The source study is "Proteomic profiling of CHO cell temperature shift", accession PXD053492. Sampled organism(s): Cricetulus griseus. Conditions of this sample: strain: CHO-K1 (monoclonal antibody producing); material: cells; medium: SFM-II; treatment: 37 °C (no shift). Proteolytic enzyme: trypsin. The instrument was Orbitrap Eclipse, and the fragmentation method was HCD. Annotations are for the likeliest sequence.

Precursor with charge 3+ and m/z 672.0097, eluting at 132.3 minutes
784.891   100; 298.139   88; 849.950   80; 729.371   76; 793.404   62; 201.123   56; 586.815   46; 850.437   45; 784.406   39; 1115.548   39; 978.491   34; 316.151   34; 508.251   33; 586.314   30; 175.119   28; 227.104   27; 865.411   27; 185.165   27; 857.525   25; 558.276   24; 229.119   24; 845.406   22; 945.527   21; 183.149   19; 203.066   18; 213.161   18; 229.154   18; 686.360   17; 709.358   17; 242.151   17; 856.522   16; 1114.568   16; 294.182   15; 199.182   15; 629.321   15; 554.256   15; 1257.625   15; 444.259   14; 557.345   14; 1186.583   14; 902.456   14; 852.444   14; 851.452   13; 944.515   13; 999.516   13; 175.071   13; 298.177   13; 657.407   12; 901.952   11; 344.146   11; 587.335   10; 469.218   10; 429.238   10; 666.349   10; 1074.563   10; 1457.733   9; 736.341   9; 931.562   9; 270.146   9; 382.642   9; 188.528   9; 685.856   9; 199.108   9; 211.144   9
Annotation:
  175.119 y1+
  508.251 y4+
  865.411 y7+
  978.491 y8+
  1115.548 y9+
  558.276 y9++
  1186.583 y10+
  1257.625 y11+
  629.321 y11++
  685.856 y12++
  1457.733 y13+
  729.371 y13++
  793.404 y14++
  849.950 y15++
  203.066 b2+
  316.151 b3+
  429.238 b4+
  784.406 y14-H2O++
  784.891 y14-NH3++
  298.139 b3-H2O+
  175.071 a2+
  666.349 parent-NH3+++
  201.123 internal SL
  229.119 internal LD
  242.151 internal IQ
First choice: DSLIQSLAAHLELDGFER
Estimated probability: 0.99
Modified residues: none; Molecular formula: C88H140N24O30; Calculated monoisotopic mass: 2013.0167 Da; Mass error: -4.7 ppm; Share of listed intensity explained: 58%; Backbone bonds with an ion: 12 of 17; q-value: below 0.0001; Order not fixed by the main ion series: D1-S2, E12-D14, G15-E17